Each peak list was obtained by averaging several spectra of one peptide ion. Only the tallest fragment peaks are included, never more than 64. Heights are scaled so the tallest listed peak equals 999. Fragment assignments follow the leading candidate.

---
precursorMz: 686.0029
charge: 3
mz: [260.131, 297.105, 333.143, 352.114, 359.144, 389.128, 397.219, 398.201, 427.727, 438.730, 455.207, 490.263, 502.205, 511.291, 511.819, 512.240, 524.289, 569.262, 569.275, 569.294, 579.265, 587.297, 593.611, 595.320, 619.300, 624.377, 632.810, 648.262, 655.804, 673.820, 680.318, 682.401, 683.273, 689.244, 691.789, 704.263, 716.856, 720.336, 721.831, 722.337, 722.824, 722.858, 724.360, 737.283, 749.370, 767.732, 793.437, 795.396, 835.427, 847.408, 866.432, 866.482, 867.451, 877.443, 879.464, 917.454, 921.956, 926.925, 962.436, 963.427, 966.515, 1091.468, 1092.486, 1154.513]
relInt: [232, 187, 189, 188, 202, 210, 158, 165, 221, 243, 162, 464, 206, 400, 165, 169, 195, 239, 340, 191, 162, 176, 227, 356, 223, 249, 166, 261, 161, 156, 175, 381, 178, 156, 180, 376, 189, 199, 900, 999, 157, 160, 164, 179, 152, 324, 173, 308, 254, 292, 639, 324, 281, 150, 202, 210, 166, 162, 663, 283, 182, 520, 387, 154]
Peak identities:
490.263,y4
619.300,y5
847.408,y7
962.436,y8
1091.468,y9
524.289,b5
595.320,b6
724.360,b7
795.396,b8
398.201,b8++
866.432,b9
722.337,y13-H2O++
722.824,y13-NH3++
680.318,parent-NH3+++
963.427,y8 isotope
1092.486,y9 isotope
Best match: RPAAQAEAAVEDDLESVER - 0.99
Calculated monoisotopic mass: 2054.9869 Da | Explained intensity: 35%

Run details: Sampled organism(s): Zea mays. Ion dissociation was performed by CID.